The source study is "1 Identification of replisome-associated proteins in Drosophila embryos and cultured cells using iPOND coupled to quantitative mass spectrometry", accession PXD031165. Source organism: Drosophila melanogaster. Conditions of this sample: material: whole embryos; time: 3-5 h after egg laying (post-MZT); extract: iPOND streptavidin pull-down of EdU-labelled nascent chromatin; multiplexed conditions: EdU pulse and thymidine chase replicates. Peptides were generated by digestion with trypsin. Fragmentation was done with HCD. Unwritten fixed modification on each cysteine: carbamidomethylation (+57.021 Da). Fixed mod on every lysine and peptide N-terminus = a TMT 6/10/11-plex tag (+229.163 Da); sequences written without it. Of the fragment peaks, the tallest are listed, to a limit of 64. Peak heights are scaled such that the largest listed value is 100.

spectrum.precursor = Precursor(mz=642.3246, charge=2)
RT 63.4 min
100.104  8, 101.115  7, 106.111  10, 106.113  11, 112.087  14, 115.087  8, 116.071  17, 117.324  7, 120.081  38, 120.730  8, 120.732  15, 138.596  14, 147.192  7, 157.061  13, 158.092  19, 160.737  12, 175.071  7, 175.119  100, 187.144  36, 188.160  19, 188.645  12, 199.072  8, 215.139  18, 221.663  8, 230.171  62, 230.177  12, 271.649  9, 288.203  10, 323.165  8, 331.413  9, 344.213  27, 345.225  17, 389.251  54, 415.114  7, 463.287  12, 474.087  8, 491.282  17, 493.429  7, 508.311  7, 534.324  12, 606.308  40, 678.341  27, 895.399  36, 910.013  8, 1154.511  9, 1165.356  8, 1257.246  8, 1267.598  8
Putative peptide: NFDSSDTLR - very strong, 99%
Mods: only the fixed ones; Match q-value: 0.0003; From protein: Zinc finger protein su(Hw) (su(Hw), P08970); Organism: Drosophila melanogaster; Stretches of unproven order: S4-D6
Annotation:
y1 175.12
y2 288.20
y3 389.25
y6 678.34
b1 344.21
b2 491.28
b3 606.31
b6 895.40
y1-NH3 158.09
a2 463.29
int(SS-H2O) 157.06
int(SS) 175.07
int(TL-CO) 187.14
int(TL) 215.14
Imm-R-NH3 112.09
Imm-F 120.08
intact tag 230.17